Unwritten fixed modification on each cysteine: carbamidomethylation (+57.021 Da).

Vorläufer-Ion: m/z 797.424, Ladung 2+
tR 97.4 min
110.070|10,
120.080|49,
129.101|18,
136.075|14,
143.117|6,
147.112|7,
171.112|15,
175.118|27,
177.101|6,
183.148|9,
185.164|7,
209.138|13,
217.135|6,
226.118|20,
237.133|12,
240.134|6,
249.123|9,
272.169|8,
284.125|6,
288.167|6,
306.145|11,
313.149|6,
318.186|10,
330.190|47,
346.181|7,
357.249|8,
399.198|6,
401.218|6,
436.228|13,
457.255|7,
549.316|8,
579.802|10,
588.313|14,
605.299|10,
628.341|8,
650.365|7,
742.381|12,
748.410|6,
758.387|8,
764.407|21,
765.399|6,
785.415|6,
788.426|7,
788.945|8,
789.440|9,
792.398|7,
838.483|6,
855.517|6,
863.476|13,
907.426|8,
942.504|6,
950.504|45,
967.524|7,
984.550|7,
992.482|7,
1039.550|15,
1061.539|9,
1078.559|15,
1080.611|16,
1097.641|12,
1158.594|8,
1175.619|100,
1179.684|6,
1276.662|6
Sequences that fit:
- IGFTPQSVNTLGGFR (near certain, 99%)
Modified residues: none | Cleavages seen: 11 of 14 | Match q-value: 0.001 | Protein: 3-methyl-2-oxobutanoate hydroxymethyltransferase (panB, P9WIL7) | Taxon: Mycobacterium tuberculosis | Neutral mass: 1592.833 Da | Peptide ends: one end was not made by the enzyme | Stretches of unproven order: I1-G2, G12-F14
Fragment matches: 1175.619 = y11; 120.080 = imm(F); 950.504 = y9; 175.118 = y1; 764.407 = y7; 226.118 = int. PQ; 171.112 = b2; 1078.559 = y10; 588.313 = y11++; 436.228 = y4; 863.476 = y8; 306.145 = int. GFT; 318.186 = b3; 579.802 = y11-NH3++; 1061.539 = y10-NH3; 249.123 = int. FT; 549.316 = y5; 1158.594 = b11; 650.365 = y6; 788.426 = prec-H2O++; 1276.662 = y12; 143.117 = a2; 313.149 = int. PQS; 401.218 = b4-H2O

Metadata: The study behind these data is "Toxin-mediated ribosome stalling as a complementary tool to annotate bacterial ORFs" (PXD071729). The sample originates from Mycobacterium tuberculosis H37Rv. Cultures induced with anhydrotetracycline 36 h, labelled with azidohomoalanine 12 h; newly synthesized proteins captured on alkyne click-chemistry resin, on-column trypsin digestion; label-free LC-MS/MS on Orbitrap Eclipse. The protease used was trypsin. MS instrument: Orbitrap Eclipse.